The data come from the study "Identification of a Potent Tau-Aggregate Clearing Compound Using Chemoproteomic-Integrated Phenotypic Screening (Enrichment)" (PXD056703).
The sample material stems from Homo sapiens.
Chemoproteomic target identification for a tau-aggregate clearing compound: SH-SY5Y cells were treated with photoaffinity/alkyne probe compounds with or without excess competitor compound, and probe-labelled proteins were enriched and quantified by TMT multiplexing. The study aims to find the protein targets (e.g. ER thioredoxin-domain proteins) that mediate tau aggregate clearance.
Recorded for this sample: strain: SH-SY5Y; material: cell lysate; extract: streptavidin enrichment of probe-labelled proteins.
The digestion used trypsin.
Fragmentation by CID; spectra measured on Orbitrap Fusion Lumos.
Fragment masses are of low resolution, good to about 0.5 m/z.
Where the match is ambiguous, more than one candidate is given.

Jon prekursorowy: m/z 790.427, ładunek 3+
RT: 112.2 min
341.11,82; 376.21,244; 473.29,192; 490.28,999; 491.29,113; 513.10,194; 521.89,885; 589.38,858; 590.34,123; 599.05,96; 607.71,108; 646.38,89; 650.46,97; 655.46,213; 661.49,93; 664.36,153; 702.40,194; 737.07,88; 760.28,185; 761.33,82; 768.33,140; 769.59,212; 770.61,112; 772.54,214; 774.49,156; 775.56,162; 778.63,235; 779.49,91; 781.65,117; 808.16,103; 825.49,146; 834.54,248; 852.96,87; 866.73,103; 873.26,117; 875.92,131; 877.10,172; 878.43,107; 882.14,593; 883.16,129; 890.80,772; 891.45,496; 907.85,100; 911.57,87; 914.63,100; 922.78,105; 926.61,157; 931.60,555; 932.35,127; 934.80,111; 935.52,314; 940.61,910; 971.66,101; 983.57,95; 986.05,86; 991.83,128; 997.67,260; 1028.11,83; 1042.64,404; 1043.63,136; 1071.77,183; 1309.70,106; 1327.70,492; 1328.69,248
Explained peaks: 490.28: y2, 940.61: b18²⁺, 521.89: y7²⁺, 589.38: y3, 890.80: b17²⁺, 882.14: b17-H2O²⁺, 931.60: b18-H2O²⁺, 1327.70: b13, 1042.64: y7, 997.67: b19²⁺, 1328.69: b13 13C, 834.54: b16²⁺, 376.21: y1, 655.46: b13-H2O²⁺, 702.40: y4, 473.29: y2-NH3 or y6²⁺, 1071.77: y18²⁺, 664.36: b13²⁺, 825.49: b16-H2O²⁺, 1043.63: y7 13C, 590.34: y3 13C, 781.65: y12²⁺, 491.29: y2 13C, 607.71: b12²⁺, 971.66: y16²⁺, 1028.11: y17²⁺
Call: NLSLSGHVGFDSLPDQLVNK[TMT6plex]
Est. probability: 0.99
Formula: C102[13C]4H170N27[15N]O33 | Theoretical neutral mass: 2368.2590 Da | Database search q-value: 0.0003 | Measured neutral mass: 2368.259 Da | Order taken from the database: N1-L2, S5-V8, G9-S12, P14-Q16